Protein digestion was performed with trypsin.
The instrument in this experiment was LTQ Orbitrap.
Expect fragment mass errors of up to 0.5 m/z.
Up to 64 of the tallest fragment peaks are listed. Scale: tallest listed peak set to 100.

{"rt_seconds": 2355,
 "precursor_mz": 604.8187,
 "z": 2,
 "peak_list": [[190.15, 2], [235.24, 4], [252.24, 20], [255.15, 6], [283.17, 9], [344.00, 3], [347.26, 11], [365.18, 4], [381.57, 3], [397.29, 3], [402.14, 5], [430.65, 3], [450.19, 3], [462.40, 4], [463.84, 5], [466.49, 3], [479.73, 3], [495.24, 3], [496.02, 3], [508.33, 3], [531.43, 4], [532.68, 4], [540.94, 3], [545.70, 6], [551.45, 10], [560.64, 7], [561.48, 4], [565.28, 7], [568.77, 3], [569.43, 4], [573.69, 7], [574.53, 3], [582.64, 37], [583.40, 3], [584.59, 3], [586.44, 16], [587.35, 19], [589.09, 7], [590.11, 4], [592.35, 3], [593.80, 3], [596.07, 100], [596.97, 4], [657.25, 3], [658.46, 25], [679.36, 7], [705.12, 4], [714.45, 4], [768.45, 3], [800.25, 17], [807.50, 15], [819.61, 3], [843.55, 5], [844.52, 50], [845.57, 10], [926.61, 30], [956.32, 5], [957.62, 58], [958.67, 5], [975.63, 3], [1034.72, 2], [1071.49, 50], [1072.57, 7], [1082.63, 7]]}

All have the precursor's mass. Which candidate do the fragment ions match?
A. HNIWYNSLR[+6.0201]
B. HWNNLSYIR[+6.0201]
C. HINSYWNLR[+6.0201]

Pick A, HNIWYNSLR[+6.0201]. Match counts for b and y ions: 11 for A, 2 for B and 5 for C.

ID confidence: high, 99%
Fragment ions: b(2)-17 at 235.24, b(2) at 252.24, b(3)-18 at 347.26, b(3) at 365.18, b(4) at 551.45, parent-18(2+) at 596.07, y(5) at 658.46, b(5) at 714.45, y(6) at 844.52, y(6) iso1 at 845.57, y(7) at 957.62, y(7) iso1 at 958.67, y(8) at 1071.49, y(8) iso1 at 1072.57